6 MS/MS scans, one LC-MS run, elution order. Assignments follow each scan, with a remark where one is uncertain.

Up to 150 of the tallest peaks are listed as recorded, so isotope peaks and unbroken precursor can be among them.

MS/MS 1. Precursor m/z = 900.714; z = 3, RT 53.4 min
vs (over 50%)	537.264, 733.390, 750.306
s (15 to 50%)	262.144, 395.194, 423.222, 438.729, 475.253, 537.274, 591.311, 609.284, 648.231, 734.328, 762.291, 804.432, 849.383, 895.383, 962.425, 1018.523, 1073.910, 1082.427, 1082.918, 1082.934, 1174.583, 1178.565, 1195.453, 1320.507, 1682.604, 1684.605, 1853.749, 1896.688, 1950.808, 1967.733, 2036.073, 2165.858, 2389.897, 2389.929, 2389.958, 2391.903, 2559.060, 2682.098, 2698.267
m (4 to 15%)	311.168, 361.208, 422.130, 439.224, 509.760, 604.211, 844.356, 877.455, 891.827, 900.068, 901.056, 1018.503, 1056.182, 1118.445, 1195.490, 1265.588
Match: AAPAPEPVADVC[Carbamidomethyl]SDSDN[Ammonia-loss]DGVC[Carbamidomethyl]DNVDK (70%); else other (30%)
Precursor neutral mass: 2699.120 Da
Interpreted peaks:
y2	262.144
y3	361.208
y4	475.253
y6	750.306
y7	849.383
y10	1118.445
y12	1320.507
y15	1682.604
y17	1896.688
y18	1967.733
y20 2+	1082.427
y22	2389.929
y22 2+	1195.490
b4	311.168
b6	537.264
b8	733.390
b9	804.432
b11	1018.523
b12	1178.565
b13	1265.588
b20	1950.808
y20-NH3 2+	1073.910
int(PAPE)	395.194
int(PEPV)	423.222
y20 2+ iso1	1082.934

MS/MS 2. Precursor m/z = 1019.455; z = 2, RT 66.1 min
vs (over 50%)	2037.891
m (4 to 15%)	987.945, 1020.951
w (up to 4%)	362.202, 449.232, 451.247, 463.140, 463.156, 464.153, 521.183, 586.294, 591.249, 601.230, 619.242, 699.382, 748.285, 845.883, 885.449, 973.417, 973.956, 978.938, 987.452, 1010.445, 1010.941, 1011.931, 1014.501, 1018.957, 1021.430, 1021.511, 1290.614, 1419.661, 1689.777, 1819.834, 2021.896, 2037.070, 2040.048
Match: M[Oxidation]AEN[Deamidated]GVEEFEWLHSSAGK (80%); else other (20%)
Precursor neutral mass: 2036.895 Da
Interpreted peaks:
y4	362.202
y5	449.232
y6	586.294
y7	699.382
y8	885.449
y9	1014.501
y11	1290.614
y12	1419.661
y15 2+	845.883
y16	1819.834
b4	463.140
b6	619.242
b7	748.285
b6-H2O	601.230
a6	591.249
prec-CH4SO 2+	987.452
prec-H2O 2+	1010.445
prec	2037.891
prec-H2O 2+ iso1	1010.941

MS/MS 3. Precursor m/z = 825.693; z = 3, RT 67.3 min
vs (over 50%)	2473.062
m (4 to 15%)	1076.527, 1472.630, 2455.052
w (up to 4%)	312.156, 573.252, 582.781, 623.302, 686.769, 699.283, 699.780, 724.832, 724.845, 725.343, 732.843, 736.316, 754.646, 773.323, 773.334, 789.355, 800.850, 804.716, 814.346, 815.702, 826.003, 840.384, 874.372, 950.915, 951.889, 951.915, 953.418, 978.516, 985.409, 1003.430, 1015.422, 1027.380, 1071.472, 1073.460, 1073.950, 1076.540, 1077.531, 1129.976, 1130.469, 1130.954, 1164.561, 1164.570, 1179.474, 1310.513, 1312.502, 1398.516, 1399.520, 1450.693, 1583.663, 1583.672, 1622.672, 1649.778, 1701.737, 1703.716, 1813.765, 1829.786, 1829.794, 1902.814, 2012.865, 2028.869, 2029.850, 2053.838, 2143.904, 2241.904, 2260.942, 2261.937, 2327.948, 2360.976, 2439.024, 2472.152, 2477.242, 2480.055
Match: LTDDQAETEPGMSPENLAEFEK and an aluminium ion in place of three protons (+23.958 Da), position not fixed by the fragments (40%); else other (60%)
Precursor neutral mass: 2474.057 Da
Interpreted peaks:
y5	623.302
y5 2+	312.156
y9	1076.527
y13 2+	724.845
y17	1902.814
y19 2+	1073.460
y20	2260.942
y20 2+	1130.954
b5	573.252
b7	773.334
b8	874.372
b9	1027.380
b12	1312.502
b13	1399.520
y14-H2O	1583.663
y16-H2O	1813.765
y18-H2O	2012.865
y13 2+ iso1	725.343
y9 iso1	1077.531
y20 iso1	2261.937

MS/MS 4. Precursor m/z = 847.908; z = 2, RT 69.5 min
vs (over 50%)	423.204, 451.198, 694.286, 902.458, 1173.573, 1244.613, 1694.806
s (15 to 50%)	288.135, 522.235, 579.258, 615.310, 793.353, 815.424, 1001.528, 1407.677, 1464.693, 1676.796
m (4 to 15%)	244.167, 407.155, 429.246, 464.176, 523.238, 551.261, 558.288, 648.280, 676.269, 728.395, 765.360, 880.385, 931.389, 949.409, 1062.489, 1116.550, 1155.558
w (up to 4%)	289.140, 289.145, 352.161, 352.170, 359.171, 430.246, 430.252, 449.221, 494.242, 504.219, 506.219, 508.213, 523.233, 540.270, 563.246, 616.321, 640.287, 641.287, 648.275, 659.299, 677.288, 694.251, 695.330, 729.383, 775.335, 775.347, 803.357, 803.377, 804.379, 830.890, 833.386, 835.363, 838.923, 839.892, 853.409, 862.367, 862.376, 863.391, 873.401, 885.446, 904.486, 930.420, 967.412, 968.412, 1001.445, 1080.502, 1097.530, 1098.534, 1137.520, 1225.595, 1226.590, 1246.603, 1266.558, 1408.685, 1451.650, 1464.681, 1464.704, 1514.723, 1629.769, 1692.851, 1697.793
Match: [Formyl]-AFGYAGDVASLGEGQPK (25%); else [Formyl]-AFGYAGDVSALGEGQPK (10%); else other (65%)
Precursor neutral mass: 1693.801 Da
Interpreted peaks for the first candidate:
y2	244.167
y4	429.246
y5	558.288
y6	615.310
y7	728.395
y8	815.424
b9	880.385
b10	967.412
b11	1080.502
b12	1137.520
b13	1266.558
b15	1451.650
b9-H2O	862.376
b10-H2O	949.409
b11-H2O	1062.489
prec	1694.806
y4 iso1	430.246
y4 iso1	430.252
b10 iso1	968.412

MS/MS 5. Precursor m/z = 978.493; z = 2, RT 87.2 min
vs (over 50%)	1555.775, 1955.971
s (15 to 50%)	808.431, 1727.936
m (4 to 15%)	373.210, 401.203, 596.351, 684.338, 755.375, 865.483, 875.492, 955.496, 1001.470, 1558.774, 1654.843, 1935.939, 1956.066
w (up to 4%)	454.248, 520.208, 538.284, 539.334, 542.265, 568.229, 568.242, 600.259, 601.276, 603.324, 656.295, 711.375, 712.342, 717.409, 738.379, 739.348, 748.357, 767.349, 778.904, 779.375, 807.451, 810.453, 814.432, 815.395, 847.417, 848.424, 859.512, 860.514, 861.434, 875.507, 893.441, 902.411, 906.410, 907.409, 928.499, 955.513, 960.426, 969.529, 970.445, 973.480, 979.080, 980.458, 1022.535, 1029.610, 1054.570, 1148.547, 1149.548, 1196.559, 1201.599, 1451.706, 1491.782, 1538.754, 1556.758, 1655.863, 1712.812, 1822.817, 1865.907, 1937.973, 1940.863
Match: VSDVPWAM[Oxidation]VFPN[Deamidated]GGPLPR (99%)
Intensity explained: 65% | Precursor neutral mass: 1954.971 Da
Interpreted peaks:
y5	539.334
y6	596.351
y7	711.375
y8	808.431
y9	955.496
y10	1054.570
y11	1201.599
y14	1555.775
y15	1654.843
b4	401.203
b6	684.338
b7	755.375
b8	902.411
b9	1001.470
b10	1148.547
y14-CH4SO	1491.782
y14-NH3	1538.754
a4	373.210
a9	973.480
prec	1955.971
int(VPWA)	454.248
int(PWAM[Oxidation]V)	601.276
b10 iso1	1149.548

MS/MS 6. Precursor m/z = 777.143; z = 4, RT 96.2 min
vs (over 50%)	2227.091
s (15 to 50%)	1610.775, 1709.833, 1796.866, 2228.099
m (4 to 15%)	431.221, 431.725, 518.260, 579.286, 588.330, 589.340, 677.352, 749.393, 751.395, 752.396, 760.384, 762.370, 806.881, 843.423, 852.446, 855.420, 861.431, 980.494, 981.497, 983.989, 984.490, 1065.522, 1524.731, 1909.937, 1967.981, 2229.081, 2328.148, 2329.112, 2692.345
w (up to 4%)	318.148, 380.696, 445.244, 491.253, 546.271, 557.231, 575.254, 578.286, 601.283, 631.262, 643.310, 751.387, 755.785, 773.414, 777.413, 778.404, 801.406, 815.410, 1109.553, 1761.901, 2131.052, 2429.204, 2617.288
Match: VDYLSVTTPYGISVSDWIEQTYPK[Carbamidomethyl]MR (60%); else VDYLSVTTPYGISVSDWIEQTYPKM[Carbamidomethyl]R (10%); else other (30%)
Precursor neutral mass: 3104.543 Da
Interpreted peaks for the first candidate:
y4	588.330
y5	751.395
y6	852.446
y7	980.494
y8	1109.553
y11 2+	762.370
y12	1610.775
y13	1709.833
y13 2+	855.420
y14	1796.866
y15	1909.937
y16 2+	983.989
y17 2+	1065.522
y18	2227.091
y19	2328.148
y20	2429.204
y21 3+	843.423
b4	491.253
b5	578.286
b6	677.352
y8-H2O 2+	546.271
b7-H2O	760.384
b8-H2O	861.431
int(PYG)	318.148
int(PYGIS)	518.260
y5 iso1	752.396
y7 iso1	981.497
y16 2+ iso1	984.490
y18 iso1	2228.099

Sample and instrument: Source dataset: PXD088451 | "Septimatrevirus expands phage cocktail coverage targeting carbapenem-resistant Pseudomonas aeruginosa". Protease for the digest: trypsin. Source instrument: timsTOF HT.